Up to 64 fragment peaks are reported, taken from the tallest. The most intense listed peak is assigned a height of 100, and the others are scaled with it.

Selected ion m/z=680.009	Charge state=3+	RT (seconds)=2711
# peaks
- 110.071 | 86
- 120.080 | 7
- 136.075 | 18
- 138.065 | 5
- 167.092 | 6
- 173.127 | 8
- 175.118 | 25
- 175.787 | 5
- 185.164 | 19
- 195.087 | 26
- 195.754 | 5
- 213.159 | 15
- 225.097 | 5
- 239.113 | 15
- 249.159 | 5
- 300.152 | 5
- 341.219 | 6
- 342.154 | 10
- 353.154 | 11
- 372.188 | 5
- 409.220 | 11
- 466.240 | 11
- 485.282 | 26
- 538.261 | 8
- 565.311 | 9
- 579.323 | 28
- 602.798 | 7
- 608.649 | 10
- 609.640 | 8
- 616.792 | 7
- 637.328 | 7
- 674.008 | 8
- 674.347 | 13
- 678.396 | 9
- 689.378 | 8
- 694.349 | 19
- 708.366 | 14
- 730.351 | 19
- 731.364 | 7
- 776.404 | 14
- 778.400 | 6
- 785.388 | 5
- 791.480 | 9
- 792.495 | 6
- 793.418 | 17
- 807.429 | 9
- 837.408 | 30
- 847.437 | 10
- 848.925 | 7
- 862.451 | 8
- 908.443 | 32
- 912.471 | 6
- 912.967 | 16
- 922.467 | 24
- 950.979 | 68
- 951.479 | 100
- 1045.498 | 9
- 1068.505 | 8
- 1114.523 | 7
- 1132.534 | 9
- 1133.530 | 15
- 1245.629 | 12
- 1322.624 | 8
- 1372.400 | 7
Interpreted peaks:
| m/z | ion |
|---|---|
| 175.12 | y1 +R |
| 466.24 | y3 +YQ |
| 579.32 | y4 +L |
| 694.35 | y5 +D |
| 807.43 | y6 +L |
| 848.93 | y14^2 |
| 922.47 | y15^2 +F |
| 950.98 | y16^2 +G |
| 195.09 | b2 +HG |
| 342.15 | b3 +F |
| 1068.51 | b10 |
| 730.35 | b13^2 +YLD |
| 167.09 | a2 |
| 674.01 | p-H2O^3 |
| 110.07 | imm(H) |
| 120.08 | imm(F) |
| 136.08 | imm(Y) |
| 674.35 | p-H2O^3 M+1 |
| 951.48 | y16^2 M+1 |
Candidate: HGFIRPESSGYLDLYQR, probability 0.99
Modifications: none; Calculated mass: 2037.0068 Da; Backbone bonds with an ion: 9 of 16; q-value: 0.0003; Order taken from the database: I4-G10, Y15-Q16

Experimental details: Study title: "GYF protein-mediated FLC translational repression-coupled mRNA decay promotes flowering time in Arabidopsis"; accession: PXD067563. Taxonomy: Arabidopsis thaliana. The sample: material: seedlings; time: 1 week old; genotype: wild type; treatment: GFP-Trap pull-down; extract: GFP-Trap immunoprecipitate, on-bead digest. Digest: trypsin. Fragmentation was carried out by HCD, with Orbitrap Eclipse as the instrument.